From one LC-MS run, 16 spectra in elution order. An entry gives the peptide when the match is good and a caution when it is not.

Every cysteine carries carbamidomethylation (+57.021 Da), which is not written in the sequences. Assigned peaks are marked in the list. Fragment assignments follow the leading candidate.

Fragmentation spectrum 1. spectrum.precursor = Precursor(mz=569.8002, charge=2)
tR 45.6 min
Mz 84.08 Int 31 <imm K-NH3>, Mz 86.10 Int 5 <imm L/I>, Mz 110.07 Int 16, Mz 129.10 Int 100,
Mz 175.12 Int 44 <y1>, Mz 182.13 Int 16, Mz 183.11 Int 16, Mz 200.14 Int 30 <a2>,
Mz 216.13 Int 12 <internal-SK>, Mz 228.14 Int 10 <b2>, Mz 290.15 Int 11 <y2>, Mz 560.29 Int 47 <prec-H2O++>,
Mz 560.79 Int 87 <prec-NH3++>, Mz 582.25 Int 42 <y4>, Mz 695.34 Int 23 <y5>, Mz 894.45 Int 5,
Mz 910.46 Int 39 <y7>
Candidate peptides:
1. QVSKIYEDR as its M+1 isotope [99%]

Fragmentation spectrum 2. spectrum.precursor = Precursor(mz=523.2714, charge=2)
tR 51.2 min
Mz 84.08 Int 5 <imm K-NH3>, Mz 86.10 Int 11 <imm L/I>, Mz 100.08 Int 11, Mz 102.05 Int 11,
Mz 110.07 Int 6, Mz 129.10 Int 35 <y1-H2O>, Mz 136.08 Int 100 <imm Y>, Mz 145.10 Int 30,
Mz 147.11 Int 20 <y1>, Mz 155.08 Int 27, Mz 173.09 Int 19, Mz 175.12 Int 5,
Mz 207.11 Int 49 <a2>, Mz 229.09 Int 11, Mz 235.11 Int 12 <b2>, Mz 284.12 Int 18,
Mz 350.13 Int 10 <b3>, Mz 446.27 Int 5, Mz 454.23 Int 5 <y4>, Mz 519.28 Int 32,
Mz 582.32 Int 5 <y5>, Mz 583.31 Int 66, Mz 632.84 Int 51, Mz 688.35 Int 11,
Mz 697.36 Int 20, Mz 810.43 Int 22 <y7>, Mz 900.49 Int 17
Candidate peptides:
1. YADIKYSGK as its M+1 isotope [90%]

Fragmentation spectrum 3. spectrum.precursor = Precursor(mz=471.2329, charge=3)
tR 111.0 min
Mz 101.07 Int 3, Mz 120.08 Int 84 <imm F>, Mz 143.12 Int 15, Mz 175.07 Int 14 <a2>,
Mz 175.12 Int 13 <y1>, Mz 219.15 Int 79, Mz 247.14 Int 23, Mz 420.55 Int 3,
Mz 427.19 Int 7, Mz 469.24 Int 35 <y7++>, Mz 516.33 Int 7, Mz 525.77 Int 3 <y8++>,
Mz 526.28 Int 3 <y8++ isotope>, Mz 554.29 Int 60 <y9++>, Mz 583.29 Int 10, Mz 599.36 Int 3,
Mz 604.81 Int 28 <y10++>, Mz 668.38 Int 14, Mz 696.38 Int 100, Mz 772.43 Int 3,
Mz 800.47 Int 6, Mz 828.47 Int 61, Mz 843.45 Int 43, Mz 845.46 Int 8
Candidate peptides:
1. DSTGICFIGERR as its M+1 isotope [90%]

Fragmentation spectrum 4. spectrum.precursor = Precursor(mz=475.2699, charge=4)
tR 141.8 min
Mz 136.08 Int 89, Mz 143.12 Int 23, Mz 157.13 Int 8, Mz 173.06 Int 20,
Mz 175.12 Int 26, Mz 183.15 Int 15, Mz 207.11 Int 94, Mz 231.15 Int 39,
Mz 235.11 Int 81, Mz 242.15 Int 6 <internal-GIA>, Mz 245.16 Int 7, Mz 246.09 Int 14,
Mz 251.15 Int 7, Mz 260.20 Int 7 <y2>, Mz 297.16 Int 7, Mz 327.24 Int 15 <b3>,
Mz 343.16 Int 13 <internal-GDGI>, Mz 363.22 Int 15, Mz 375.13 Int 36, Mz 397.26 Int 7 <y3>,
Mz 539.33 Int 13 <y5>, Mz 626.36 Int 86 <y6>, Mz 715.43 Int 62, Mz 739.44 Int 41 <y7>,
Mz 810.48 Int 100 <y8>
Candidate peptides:
1. KVVFVGDGDGIALSAAHLK as its M+1 isotope [90%]

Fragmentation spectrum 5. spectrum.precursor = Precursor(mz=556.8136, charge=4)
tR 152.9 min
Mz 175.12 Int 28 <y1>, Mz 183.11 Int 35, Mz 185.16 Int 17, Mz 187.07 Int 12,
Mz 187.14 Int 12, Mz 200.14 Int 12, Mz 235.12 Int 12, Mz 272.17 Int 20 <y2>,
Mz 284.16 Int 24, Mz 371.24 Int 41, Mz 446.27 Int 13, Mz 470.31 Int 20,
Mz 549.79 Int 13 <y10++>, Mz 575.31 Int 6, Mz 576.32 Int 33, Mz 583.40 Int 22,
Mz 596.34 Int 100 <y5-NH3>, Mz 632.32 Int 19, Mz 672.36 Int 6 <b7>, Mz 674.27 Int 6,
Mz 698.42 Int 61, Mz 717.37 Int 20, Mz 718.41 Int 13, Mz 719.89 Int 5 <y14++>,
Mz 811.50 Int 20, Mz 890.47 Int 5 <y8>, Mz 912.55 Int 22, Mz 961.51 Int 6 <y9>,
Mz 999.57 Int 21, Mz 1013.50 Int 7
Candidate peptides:
1. TKLSNGALAVVAHAGGYEVIPR as its M+1 isotope [90%]

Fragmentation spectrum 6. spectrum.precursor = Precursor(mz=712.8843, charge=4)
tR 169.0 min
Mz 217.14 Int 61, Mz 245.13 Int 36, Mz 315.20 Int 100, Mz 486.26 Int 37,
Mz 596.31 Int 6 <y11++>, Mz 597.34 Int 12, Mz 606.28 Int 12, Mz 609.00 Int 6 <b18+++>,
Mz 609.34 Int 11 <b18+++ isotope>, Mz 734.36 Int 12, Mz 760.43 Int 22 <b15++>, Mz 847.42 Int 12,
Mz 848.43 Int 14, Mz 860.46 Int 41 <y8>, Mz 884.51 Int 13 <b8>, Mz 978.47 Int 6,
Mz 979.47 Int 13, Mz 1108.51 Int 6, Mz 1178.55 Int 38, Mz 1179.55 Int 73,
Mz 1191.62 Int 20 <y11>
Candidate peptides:
1. RTVTLALEHGVTIGAHPAYPDLVGFGR as its M+1 isotope [60%]
2. something unlisted [40%]

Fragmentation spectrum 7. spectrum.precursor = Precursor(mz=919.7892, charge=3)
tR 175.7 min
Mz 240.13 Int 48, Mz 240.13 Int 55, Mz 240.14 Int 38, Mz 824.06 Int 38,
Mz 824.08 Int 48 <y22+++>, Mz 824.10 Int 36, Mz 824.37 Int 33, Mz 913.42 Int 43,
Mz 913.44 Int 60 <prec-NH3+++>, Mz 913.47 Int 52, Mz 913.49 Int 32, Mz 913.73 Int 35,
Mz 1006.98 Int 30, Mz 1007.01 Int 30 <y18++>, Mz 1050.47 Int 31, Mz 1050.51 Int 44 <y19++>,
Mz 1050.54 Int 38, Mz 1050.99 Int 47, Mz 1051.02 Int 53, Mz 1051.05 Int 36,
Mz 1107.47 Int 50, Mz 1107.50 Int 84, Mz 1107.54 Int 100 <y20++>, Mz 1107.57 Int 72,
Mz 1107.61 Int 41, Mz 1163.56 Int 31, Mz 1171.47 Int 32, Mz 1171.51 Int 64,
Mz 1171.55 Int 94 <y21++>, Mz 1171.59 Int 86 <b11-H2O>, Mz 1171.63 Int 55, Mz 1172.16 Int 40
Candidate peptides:
1. GVEKQNSTMITSVMLGEFRDNAATR as its M+2 isotope [60%]
2. something unlisted [40%]

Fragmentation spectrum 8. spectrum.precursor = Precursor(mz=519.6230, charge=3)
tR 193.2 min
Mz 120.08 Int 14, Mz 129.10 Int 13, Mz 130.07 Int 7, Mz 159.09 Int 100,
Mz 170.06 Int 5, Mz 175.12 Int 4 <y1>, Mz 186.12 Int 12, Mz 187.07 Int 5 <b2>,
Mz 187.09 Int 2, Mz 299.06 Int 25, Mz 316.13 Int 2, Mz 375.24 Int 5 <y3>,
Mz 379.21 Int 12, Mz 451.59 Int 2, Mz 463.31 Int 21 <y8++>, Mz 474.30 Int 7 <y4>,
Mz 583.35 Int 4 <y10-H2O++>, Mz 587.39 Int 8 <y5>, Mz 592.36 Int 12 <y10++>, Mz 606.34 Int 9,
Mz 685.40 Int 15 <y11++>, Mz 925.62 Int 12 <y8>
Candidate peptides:
1. DAWEEPLKLVISR as its M+1 isotope [99%]

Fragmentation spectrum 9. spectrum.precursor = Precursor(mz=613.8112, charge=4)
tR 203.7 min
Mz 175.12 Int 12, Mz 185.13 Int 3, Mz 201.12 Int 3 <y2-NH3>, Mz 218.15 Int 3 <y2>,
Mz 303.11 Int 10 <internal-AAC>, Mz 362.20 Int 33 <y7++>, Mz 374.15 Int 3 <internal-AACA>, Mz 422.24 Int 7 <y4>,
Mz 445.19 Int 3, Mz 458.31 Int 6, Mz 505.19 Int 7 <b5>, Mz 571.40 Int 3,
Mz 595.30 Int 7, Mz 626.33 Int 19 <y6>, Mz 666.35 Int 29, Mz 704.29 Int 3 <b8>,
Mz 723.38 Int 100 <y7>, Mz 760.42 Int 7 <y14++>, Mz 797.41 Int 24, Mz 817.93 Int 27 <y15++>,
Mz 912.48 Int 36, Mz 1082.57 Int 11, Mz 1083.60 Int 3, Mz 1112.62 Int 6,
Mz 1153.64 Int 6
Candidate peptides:
1. MAACAAAGIDADRIILDPGFGFAK as its M+1 isotope [90%]

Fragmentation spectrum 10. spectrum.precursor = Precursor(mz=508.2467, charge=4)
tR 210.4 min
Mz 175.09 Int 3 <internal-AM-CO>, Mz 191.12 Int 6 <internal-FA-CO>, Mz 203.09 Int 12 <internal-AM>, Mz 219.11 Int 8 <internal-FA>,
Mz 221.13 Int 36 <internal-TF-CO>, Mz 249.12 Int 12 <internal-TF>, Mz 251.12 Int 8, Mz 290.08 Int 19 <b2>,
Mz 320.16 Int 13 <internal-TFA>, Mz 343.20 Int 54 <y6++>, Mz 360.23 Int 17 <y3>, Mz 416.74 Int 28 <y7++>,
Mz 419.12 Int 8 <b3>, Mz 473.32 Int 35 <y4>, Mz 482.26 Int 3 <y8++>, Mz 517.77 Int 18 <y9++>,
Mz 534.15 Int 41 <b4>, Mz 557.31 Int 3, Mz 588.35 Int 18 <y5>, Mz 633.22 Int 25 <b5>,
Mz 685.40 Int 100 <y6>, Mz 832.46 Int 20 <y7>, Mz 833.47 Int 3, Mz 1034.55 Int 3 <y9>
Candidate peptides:
1. CEEDVLTFAMFPDIGRK as its M+2 isotope [99%]

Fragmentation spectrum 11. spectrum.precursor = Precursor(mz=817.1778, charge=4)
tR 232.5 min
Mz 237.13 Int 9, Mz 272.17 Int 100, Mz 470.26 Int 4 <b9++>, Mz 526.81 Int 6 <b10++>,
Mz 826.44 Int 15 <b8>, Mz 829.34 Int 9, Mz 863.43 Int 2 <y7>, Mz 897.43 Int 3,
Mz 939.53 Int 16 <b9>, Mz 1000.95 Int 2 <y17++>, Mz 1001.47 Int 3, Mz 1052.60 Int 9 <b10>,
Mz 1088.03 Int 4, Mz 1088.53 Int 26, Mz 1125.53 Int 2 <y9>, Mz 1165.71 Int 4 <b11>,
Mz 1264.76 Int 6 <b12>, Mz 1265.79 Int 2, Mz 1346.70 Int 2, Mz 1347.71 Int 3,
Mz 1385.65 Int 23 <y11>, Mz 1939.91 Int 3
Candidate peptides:
1. RLALDGAELILVPTANMTPYDFTCQVTVR as its M+1 isotope [90%]

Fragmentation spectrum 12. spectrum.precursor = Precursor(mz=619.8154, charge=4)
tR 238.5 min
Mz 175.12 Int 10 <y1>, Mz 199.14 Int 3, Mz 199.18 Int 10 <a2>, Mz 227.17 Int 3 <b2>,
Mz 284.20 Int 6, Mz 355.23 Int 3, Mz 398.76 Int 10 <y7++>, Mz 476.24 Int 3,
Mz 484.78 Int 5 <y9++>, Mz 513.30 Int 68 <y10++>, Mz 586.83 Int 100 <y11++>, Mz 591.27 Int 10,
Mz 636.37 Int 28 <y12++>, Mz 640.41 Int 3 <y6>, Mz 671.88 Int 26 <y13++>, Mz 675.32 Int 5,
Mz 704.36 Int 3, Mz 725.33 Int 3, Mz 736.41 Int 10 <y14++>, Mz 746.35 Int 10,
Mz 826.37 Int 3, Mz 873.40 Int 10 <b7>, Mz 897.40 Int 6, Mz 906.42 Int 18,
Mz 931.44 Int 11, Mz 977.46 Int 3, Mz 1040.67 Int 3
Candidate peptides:
1. ILECLEDMEAVFGGDRPALLAR as its M+1 isotope [99%]

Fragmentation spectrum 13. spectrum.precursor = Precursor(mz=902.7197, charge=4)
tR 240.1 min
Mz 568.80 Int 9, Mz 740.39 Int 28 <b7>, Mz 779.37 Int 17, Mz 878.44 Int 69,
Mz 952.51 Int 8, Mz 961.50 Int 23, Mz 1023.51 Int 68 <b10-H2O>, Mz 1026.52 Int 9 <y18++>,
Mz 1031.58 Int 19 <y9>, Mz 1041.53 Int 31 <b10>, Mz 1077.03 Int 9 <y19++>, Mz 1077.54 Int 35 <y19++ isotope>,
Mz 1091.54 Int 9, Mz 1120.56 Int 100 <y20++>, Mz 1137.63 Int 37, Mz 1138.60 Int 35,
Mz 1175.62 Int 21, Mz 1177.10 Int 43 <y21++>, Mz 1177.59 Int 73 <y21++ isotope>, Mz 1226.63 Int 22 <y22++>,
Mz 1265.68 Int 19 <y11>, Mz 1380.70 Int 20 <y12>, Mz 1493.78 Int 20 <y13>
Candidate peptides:
1. QLLQADAVDSIVLSTNDESILDYASSLQNNKIK as its M+2 isotope [90%]

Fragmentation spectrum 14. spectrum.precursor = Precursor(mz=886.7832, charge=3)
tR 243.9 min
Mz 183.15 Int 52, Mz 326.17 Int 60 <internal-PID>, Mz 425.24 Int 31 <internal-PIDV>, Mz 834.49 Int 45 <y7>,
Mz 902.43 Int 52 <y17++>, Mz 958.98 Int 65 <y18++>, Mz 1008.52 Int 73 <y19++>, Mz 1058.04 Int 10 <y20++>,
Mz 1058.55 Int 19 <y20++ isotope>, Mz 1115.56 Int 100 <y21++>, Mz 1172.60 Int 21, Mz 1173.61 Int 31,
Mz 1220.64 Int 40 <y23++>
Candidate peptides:
1. SMPIDVVLSNSFGFGGTN[Deamidated]GSLVFRR [85%]
2. something unlisted [15%]

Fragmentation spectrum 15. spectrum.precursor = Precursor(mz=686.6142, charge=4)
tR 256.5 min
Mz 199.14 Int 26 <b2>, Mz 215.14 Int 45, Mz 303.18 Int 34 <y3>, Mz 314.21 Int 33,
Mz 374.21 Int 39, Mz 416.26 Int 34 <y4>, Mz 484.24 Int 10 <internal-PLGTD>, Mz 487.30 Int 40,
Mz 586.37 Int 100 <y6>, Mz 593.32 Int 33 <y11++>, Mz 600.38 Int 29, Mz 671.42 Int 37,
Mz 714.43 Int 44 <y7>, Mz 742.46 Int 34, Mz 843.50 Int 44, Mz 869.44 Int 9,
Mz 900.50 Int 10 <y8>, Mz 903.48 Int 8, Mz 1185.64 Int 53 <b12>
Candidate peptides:
1. VVVTGMGMLSPLGTDVPSTWQGILAGR as its M+1 isotope [90%]

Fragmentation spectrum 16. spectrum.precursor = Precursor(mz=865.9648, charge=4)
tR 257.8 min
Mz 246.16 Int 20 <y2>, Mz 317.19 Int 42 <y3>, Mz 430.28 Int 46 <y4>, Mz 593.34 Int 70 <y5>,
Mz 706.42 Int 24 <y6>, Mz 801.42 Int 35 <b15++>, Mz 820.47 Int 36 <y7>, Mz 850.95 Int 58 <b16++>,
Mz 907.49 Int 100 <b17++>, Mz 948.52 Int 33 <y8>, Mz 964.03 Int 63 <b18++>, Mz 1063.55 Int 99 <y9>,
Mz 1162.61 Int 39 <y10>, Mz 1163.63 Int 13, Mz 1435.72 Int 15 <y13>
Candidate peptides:
1. TKDLLNKLN[Deamidated]GMGLSDVLIVSDAVDQNLYLAAR [70%]
2. TKDLLN[Deamidated]KLNGMGLSDVLIVSDAVDQNLYLAAR [15%]
3. something unlisted [15%]
The site of the modification is ambiguous.

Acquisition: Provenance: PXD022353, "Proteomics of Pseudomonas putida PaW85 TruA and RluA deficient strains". This one is from Pseudomonas putida KT2440. The proteins underwent trypsin digestion. Recorded on LTQ Orbitrap XL.